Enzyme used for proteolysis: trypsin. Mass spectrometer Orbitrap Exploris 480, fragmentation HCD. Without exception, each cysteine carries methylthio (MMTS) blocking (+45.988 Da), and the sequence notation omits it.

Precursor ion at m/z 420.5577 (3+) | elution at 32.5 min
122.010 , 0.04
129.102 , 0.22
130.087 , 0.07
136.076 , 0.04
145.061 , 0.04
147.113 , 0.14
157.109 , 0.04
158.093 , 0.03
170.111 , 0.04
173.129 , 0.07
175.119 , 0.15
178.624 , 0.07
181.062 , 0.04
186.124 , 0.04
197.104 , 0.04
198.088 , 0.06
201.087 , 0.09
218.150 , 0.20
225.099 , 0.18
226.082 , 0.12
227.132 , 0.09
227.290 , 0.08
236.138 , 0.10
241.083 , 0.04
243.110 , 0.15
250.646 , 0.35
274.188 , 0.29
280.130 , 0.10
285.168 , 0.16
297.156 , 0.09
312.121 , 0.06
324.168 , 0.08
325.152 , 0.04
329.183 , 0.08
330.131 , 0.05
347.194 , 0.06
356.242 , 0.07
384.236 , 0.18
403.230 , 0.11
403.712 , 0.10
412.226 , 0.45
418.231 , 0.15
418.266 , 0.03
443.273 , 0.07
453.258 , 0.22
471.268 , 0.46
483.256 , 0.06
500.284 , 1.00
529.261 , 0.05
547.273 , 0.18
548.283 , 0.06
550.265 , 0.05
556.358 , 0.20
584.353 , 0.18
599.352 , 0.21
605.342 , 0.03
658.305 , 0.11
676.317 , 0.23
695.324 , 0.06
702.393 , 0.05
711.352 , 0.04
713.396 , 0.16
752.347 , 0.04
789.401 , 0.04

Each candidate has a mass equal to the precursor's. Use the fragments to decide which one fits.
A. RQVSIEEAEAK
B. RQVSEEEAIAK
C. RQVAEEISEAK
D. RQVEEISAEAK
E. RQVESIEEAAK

Selected: A, RQVSIEEAEAK. Match counts for b and y ions: 13 for A, 7 for B, 5 for C, 6 for D and 7 for E.

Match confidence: confident, 99%
Peaks accounted for:
| m/z | ion |
|---|---|
| 129.102 | y1-H2O |
| 130.087 | y1-NH3 |
| 147.113 | y1 |
| 218.150 | y2 |
| 227.132 | b4-H2O²⁺ |
| 236.138 | b4²⁺ |
| 285.168 | b2 |
| 312.121 | internal EEA-H2O |
| 329.183 | y3-H2O |
| 330.131 | internal EEA |
| 347.194 | y3 |
| 356.242 | a3 |
| 384.236 | b3 |
| 418.231 | y4 |
| 443.273 | a4 |
| 453.258 | b4-H2O |
| 471.268 | b4 |
| 529.261 | y5-H2O |
| 547.273 | y5 |
| 556.358 | a5 |
| 584.353 | b5 |
| 658.305 | y6-H2O |
| 676.317 | y6 |
| 713.396 | b6 |
| 789.401 | y7 |